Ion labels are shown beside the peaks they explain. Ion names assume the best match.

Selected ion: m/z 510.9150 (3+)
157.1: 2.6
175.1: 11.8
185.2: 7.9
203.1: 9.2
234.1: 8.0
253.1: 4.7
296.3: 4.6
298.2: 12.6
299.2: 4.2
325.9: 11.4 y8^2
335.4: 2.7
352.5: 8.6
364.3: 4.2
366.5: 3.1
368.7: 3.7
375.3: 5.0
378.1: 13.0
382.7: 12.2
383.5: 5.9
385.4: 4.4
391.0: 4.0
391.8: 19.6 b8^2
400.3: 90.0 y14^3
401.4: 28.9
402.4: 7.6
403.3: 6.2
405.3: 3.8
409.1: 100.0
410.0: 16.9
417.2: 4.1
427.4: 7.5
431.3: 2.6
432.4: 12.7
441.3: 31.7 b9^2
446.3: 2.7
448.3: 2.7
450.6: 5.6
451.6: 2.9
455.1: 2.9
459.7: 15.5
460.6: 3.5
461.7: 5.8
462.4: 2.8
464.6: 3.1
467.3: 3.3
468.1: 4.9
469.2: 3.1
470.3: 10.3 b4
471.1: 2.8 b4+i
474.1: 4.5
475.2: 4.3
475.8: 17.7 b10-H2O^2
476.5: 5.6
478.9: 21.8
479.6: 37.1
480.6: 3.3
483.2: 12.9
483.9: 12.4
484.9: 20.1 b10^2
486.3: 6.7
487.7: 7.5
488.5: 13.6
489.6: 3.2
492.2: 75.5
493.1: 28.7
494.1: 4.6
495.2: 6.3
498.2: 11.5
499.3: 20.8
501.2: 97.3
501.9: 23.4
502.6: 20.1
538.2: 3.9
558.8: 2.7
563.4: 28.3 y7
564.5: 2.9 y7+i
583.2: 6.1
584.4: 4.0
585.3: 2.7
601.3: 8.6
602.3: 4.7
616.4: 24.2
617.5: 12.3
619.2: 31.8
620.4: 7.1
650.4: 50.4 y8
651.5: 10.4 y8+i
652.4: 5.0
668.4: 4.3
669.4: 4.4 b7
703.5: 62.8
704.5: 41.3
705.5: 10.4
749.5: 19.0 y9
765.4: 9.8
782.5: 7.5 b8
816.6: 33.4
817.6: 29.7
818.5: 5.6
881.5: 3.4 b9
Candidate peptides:
  QM[Oxidation]GHAGAIVSGGSGSAK	fairly high, 90%
Modifications: oxidation on M2
Elemental formula: C61H103N21O23S
Theoretical neutral mass: 1529.7256 Da
Error: -1.6 ppm
Explained intensity: 23%
Cleavages seen: 6 of 16
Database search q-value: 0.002
Source protein: Succinate--CoA ligase [ADP-forming] subunit alpha (sucD, A0AA46YZX9)
Measured neutral mass: 1529.723 Da
Order not fixed by the main ion series: Q1-G3, A5-A7, G11-K17

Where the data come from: The sample under study is from Bacteroides thetaiotaomicron. Cells harvested in mid-exponential phase; soluble proteome by sonication, then SDS-PAGE with 10 gel slices and trypsin digestion; nano-UPLC C18 reversed-phase on LTQ-Orbitrap. Recorded for this sample: strain: 3731. Peptides were generated by digestion with trypsin. Measured on LTQ Orbitrap Classic. Low-resolution MS/MS; allow 0.5 m/z on fragment masses.